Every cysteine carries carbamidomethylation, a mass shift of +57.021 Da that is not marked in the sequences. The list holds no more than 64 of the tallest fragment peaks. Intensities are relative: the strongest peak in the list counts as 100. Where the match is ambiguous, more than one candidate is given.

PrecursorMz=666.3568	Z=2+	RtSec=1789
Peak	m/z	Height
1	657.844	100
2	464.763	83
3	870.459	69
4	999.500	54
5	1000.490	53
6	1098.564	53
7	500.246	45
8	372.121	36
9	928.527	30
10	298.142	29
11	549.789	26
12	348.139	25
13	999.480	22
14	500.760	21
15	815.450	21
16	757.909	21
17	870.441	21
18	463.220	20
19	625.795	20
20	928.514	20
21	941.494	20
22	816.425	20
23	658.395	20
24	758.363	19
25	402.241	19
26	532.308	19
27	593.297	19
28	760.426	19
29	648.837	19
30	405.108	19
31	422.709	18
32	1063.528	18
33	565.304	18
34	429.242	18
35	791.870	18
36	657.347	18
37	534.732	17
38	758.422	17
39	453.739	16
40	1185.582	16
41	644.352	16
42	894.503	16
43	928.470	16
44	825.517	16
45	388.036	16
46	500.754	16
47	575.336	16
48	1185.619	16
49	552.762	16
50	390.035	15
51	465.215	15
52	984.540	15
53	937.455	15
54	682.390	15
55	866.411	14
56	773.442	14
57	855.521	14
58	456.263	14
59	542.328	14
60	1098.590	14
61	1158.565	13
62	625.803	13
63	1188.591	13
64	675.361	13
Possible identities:
#1 RLECPTLEVSK, probability 0.98
Molecular formula: C56H98N16O19S
Precursor error: +5.7 ppm
Intensity explained: 26%
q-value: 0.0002
From protein: Phosphoglycerate kinase (NEF87_004365, A0ABY6HXD5)
Position in protein: 283-293
Precursor neutral mass: 1330.699 Da
Peak labels: 500.246 -> b8(2+), 549.789 -> b9(2+), 575.336 -> y5, 593.297 -> b10(2+), 657.347 -> parent-H2O(2+), 657.844 -> parent-NH3(2+), 773.442 -> y7, 870.441 -> b7, 999.500 -> b8, 1098.564 -> b9, 1158.565 -> y10-NH3, 1185.582 -> b10

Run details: The biological source of the sample is Candidatus Lokiarchaeum ossiferum. Protease: trypsin. The spectra were recorded on timsTOF HT.